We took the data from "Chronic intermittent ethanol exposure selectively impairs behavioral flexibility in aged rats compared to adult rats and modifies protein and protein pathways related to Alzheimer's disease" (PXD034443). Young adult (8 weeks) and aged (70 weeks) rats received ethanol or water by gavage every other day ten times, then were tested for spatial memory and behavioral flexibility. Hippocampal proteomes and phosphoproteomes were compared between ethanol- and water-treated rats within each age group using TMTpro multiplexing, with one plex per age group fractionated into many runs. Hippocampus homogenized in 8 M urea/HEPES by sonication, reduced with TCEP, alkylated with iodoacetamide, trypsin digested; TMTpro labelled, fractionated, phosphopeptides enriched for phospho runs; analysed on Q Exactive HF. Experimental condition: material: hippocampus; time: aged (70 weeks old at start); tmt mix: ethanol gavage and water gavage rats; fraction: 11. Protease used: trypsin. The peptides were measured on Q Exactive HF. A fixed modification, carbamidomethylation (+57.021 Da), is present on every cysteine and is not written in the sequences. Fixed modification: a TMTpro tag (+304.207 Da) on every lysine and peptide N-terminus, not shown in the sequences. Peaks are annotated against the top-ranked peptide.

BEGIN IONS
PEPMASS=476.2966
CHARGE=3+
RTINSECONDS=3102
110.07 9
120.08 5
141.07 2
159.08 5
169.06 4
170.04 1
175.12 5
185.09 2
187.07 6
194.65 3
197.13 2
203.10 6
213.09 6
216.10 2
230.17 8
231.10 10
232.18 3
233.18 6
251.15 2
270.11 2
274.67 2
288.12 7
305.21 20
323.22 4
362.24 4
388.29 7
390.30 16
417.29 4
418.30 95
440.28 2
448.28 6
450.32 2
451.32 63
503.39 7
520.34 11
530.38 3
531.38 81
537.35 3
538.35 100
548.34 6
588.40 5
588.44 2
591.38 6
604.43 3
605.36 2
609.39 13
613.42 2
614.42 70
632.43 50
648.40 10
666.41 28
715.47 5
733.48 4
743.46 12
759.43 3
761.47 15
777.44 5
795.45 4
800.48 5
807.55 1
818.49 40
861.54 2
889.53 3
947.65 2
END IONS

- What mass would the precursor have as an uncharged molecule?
  1425.868 Da, found by subtracting 1.00728 from the m/z and multiplying the difference by 3.

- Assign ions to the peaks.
  451.32 y1; 538.35 y2; 609.39 y3; 666.41 y4; 795.45 y5; 418.30 b1; 531.38 b2; 632.43 b3; 761.47 b4; 818.49 b5; 889.53 b6; 520.34 y2-H2O; 591.38 y3-H2O; 648.40 y4-H2O; 777.44 y5-H2O; 614.42 b3-H2O; 743.46 b4-H2O; 800.48 b5-H2O; 390.30 a1; 503.39 a2; 604.43 a3; 733.48 a4; 861.54 a6; 141.07 int(AS-H2O); 159.08 int(AS); 169.06 int(EG-H2O); 187.07 int(EG); 203.10 int(TE-CO); 213.09 int(TE-H2O); 216.10 int(GAS); 231.10 int(TE); 270.11 int(TEG-H2O); 288.12 int(TEG); 305.21 whole tag

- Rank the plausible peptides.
  LITEGASK
Confidence in the match: 99%

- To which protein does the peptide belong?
  Isocitrate dehydrogenase [NAD] subunit alpha, mitochondrial (Idh3a, Q99NA5), residues 170 to 177.

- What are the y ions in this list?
  y1, y2, y3, y4 and y5.

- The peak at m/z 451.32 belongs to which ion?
  Peak m/z 451.32 -> y1: the last residue (K), charge 1+.

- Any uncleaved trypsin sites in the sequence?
  Count: 0.